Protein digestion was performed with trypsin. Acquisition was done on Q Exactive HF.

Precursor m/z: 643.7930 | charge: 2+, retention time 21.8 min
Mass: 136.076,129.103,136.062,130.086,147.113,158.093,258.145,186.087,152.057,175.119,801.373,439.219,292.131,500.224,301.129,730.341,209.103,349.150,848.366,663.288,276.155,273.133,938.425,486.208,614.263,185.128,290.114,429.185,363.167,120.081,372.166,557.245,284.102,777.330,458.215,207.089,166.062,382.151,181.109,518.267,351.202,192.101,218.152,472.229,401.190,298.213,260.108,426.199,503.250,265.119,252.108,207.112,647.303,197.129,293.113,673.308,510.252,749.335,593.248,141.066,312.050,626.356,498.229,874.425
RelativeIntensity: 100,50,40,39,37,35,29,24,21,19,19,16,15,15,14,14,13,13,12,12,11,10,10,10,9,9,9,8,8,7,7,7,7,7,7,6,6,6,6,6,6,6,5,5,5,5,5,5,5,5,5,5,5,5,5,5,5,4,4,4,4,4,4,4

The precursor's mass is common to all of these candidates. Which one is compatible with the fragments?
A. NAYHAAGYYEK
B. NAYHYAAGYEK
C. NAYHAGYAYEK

Option C. Series b and y, matched ions: 12 for A, 10 for B and 16 for C.

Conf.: confident
Identified fragments:
ion	m/z
y1 +K	147.11
y2 +E	276.16
y3 +Y	439.22
y4 +A	510.25
y5 +Y	673.31
y6 +G	730.34
y7 +A	801.37
y7^2	401.19
y8 +H	938.43
b2 +NA	186.09
b3 +Y	349.15
b4 +H	486.21
b5 +A	557.25
b6 +G	614.26
b7 +Y	777.33
b8 +A	848.37
y1-18	129.10
y1-17	130.09
y2-18	258.15
a2	158.09
a4	458.22
a7	749.34
int(HA-28)	181.11
int(HA)	209.10
int(YE-28)	265.12
int(YH-28)	273.13
int(AGY)	292.13
int(YE)	293.11
int(YH)	301.13
int(AGYA)	363.17
int(AYH)	372.17
int(YHAG)	429.19
imm. Y	136.08